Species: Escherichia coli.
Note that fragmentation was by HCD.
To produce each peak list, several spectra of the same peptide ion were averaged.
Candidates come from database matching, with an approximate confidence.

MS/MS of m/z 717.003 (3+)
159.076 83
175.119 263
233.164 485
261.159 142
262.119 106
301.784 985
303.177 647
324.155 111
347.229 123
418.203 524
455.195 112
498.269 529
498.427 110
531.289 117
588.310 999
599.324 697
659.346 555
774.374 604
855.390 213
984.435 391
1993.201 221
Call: FLPPEMITADEMDAGLDAGR
Probability: 90%
PTMs: none
Formula: C92H145N23O32S2
Bond coverage: 8 of 19
Assigned peaks: y1 at 175.119, a2 at 233.164, b2 at 261.159, y3 at 303.177, PPE internal at 324.155, y4 at 418.203, PPEM internal at 455.195, y5 at 531.289, y6 at 588.310, y7 at 659.346, y8 at 774.374